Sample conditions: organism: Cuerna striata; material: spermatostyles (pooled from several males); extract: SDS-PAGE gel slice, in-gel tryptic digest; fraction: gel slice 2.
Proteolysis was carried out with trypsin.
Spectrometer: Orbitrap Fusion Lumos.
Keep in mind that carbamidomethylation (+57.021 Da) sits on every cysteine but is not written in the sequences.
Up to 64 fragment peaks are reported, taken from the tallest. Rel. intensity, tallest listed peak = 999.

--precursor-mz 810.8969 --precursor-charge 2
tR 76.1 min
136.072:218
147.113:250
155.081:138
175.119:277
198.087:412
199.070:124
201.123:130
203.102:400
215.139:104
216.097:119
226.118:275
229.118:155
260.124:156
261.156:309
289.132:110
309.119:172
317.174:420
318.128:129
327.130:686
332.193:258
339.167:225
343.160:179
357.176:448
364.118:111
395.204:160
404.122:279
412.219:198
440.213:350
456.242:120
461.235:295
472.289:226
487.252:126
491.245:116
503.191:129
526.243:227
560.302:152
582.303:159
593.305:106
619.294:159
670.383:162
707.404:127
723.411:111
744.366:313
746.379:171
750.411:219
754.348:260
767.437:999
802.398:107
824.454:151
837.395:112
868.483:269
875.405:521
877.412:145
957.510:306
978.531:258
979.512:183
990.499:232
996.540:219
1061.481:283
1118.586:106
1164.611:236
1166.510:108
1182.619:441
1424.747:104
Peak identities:
- 875.405: b7
- 744.366: b6
- 261.156: y2
- 461.235: y4
- 1061.481: b8
- 404.122: internal-CNE
- 332.193: y3
- 147.113: y1
- 990.499: y8
- 343.160: internal-NEV
- 746.379: y6
- 560.302: y5
- 877.412: y7
- 503.191: internal-CNEV
- 487.252: y8-NH3++
- 456.242: internal-NEVL
- 289.132: b2
- 802.398: p-NH3++
Peptide matches: {"KCNEVLMWVEANK": 0.99}
Calculated monoisotopic mass: 1619.7800 Da | Precursor mass error: -0.5 ppm | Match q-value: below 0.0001